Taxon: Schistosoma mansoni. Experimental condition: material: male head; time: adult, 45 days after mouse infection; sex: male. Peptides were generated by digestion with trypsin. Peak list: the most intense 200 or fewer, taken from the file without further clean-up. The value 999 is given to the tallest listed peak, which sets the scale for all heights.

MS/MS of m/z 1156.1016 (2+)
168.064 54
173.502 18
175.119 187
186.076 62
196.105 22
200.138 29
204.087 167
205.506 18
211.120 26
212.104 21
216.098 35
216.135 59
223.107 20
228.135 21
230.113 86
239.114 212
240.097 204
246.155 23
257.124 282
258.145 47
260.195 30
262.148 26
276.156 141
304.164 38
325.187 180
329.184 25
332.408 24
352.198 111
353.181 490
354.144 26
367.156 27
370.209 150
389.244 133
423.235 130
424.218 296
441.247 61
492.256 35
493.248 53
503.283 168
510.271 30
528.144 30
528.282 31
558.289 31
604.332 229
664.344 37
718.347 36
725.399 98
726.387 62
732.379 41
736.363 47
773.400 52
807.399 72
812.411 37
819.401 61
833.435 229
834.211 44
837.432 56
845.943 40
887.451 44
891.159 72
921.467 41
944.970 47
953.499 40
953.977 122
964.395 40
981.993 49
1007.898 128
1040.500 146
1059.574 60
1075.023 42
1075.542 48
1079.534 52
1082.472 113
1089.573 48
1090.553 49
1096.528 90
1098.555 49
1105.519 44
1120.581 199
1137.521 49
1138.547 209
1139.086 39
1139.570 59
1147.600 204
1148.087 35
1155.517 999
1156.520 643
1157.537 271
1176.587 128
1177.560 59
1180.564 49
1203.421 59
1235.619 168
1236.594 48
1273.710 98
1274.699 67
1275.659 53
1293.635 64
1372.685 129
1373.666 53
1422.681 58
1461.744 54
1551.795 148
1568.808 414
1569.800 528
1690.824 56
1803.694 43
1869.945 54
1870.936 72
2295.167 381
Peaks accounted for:
int. NI-CO: 200.138
int. TQ-H2O: 212.104
int. TN: 216.098
int. SK: 216.135
int. NI: 228.135
int. TQ: 230.113
b2-H2O+: 239.114
b2-NH3+: 240.097
b2+: 257.124
y2-H2O+: 258.145
y2+: 276.156
int. VTQ: 329.184
b3-H2O+: 352.198
b3-NH3+: 353.181
int. HDT: 354.144
b3+: 370.209
y3+: 389.244
b4-H2O+: 423.235
b4-NH3+: 424.218
b4+: 441.247
y4+: 503.283
b5-H2O+: 510.271
b5+: 528.282
y5+: 604.332
b7-H2O+: 725.399
b7-NH3+: 726.387
y6+: 732.379
y13++: 736.363
y7+: 833.435
b10-NH3+: 1059.574
y10+: 1120.581
p-NH3++: 1147.600
y11+: 1235.619
b12-NH3+: 1275.659
y12+: 1372.685
b14-NH3+: 1461.744
y14-NH3+: 1551.795
y14+: 1568.808
y14+ iso1: 1569.800
b16-NH3+: 1690.824
y17+: 1870.936
First choice: QQIASSKPVHDTSVTQTNIEK
Assignment confidence: 99%
Formula: C97H163N29O36
Mass error: +3.1 ppm
Backbone bonds with an ion: 15 of 20
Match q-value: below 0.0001
Observed mass: 2310.189 Da